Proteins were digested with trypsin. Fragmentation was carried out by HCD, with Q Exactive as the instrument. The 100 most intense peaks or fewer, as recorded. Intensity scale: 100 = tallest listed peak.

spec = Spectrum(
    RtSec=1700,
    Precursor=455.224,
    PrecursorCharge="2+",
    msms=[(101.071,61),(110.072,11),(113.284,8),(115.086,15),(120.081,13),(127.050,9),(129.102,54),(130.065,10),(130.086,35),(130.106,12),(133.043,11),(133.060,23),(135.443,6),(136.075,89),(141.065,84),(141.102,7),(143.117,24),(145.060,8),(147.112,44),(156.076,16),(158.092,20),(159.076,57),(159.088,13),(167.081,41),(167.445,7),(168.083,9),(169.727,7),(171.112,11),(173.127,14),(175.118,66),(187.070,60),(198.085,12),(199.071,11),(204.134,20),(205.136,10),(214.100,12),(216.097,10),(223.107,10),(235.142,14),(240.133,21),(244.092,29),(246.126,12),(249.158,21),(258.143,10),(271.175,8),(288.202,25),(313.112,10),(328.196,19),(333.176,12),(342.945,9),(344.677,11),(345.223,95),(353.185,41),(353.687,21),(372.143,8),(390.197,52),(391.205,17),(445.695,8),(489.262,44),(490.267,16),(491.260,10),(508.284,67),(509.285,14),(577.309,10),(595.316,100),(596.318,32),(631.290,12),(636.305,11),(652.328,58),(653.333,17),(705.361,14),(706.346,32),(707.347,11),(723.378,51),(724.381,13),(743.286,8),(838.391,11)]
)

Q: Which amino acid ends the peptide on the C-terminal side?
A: Residue: arginine (R).

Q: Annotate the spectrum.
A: 101.071 = Q immonium, 136.075 = Y immonium, 143.117 = internal GL-28, 158.092 = y1-17, 159.076 = a2, 171.112 = internal GL, 175.118 = y1, 187.070 = b2, 198.085 = internal QS-18, 216.097 = internal QS, 244.092 = internal DQ, 271.175 = y2-17, 288.202 = y2, 328.196 = y3-17, 345.223 = y3, 353.185 = y6-18^2+, 353.687 = y6-18^2+ iso1, 491.260 = y4-17, 508.284 = y4, 509.285 = y4 iso1, 577.309 = y5-18, 595.316 = y5, 596.318 = y5 iso1, 705.361 = y6-18, 706.346 = y6-17, 707.347 = y6-17 iso1, 723.378 = y6, 724.381 = y6 iso1

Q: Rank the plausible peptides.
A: ADQSYGLR (confidence 0.99)

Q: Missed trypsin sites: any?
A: Missed sites: 0.

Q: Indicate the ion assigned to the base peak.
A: Assignment for m/z 595.316: y5, i.e. the last 5 residues (SYGLR), charge 1+.

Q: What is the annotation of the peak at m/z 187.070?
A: The annotation at m/z 187.070 is b2, which stands for the first 2 residues (AD), charge 1+.

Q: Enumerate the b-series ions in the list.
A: b2.